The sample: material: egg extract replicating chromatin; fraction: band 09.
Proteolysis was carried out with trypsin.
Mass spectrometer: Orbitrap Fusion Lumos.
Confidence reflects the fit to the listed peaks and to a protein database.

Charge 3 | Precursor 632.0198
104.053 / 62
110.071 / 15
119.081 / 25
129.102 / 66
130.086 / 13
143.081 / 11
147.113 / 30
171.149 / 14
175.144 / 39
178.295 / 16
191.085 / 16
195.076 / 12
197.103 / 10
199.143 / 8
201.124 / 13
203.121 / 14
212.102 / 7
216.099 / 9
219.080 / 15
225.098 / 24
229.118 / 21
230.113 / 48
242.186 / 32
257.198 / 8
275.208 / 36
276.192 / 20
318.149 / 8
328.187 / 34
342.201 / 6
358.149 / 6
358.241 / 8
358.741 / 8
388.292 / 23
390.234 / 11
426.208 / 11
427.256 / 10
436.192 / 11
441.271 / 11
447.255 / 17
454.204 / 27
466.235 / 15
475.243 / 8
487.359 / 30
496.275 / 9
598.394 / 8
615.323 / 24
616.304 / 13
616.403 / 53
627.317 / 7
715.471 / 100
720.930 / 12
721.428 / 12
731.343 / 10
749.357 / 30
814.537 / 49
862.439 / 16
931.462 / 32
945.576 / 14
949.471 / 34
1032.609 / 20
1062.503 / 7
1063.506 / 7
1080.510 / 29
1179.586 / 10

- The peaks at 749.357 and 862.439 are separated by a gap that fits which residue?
  Gap of 113.082 observed, consistent with residue mass 113.084 for leucine or isoleucine (L/I).

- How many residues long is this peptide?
  It contains 17 residues.

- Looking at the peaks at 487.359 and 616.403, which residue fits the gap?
  Peak-to-peak difference 129.044; matches glutamate (E), residue mass 129.043.

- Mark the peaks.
  y1 +K	147.113
y2 +K	275.208
y3 +L	388.292
y4 +V	487.359
y5 +E	616.403
y6 +V	715.471
y6²⁺	358.241
y7 +V	814.537
y8 +M	945.576
y9 +S	1032.609
y13²⁺	720.930
b2 +TQ	230.113
b4 +SH	454.204
b7 +PPT	749.357
b8 +L	862.439
b9 +S	949.471
b9²⁺	475.243
b10 +M	1080.510
b11 +V	1179.586
y1-H2O	129.102
y1-NH3	130.086
y2-H2O	257.198
y5-H2O	598.394
b2-H2O	212.102
b4-H2O	436.192
b7-H2O	731.343
b9-H2O	931.462
b9-H2O²⁺	466.235
b10-H2O	1062.503
a4	426.208
int VV-CO	171.149
int SM-CO	191.085
int SH-CO	197.103
int VV	199.143
int LS	201.124
int QS	216.099
int SM	219.080
int SH	225.098
int VE	229.118
int LK	242.186
int SMV	318.149
int VVE	328.187
int EVL	342.201
int VVEV	427.256
int VEVL	441.271
int PPTLS	496.275
int PPTLSM	627.317
imm(M)	104.053
imm(H)	110.071
y13²⁺+i	721.428
b10-H2O+i	1063.506

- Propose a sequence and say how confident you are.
  TQSHPPTLSMVVEVLKK
Confidence: 0.99

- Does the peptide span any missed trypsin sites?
  1 in total, after K16.